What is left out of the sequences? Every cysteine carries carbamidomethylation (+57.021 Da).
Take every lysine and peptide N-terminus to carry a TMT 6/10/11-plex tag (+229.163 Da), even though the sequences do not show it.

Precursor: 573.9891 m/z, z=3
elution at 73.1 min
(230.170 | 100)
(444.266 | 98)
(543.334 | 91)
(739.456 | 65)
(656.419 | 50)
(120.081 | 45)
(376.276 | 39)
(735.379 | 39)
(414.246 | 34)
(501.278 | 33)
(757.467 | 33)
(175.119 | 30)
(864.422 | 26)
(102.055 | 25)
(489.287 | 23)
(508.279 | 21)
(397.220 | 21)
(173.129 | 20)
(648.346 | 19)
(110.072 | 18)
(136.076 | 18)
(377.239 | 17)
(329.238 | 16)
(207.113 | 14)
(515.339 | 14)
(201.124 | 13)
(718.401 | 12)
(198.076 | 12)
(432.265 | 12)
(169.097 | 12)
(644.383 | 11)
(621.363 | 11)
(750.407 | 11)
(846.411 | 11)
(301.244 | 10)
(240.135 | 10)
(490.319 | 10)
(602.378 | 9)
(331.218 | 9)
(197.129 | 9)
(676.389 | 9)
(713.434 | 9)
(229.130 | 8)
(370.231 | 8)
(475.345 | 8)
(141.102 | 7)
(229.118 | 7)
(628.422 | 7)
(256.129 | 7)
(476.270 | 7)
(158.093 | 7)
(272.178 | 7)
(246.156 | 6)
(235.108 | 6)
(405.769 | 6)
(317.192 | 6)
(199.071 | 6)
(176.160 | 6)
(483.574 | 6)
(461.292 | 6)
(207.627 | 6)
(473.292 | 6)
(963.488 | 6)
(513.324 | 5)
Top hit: VDVLTVESFSPAAR (high)
Mods: only the fixed ones
Molecular formula: C74[13C]4H127N18[15N]O24
Mass error: +2.8 ppm
Matched intensity: 73%
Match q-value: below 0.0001
Source protein: Kelch-like protein 31 (Klhl31, Q8BWA5)
Measured neutral mass: 1718.945 Da
Stretches of unproven order: none
Marked peaks: 175.119 (y1 +R), 246.156 (y2 +A), 317.192 (y3 +A), 414.246 (y4 +P), 207.627 (y4^2), 501.278 (y5 +S), 648.346 (y6 +F), 735.379 (y7 +S), 864.422 (y8 +E), 963.488 (y9 +V), 329.238 (b1 +V), 444.266 (b2 +D), 543.334 (b3 +V), 656.419 (b4 +L), 757.467 (b5 +T), 158.093 (y1-NH3), 229.130 (y2-NH3), 397.220 (y4-NH3), 846.411 (y8-H2O), 739.456 (b5-H2O), 301.244 (a1), 515.339 (a3), 628.422 (a4), 141.102 (internal PA-CO), 169.097 (internal PA), 173.129 (internal TV-CO), 201.124 (internal TV), 207.113 (internal SF-CO), 229.118 (internal VE), 235.108 (internal SF), 240.135 (internal PAA), 256.129 (internal SPA), 102.055 (immonium E), 120.081 (immonium F), 230.170 (whole tag)

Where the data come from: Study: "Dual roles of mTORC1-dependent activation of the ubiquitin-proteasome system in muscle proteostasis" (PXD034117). Origin (species): Mus musculus. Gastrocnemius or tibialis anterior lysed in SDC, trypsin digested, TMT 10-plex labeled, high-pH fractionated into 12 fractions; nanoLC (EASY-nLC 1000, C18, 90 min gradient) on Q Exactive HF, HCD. The digest was prepared with trypsin. The instrument was Q Exactive HF.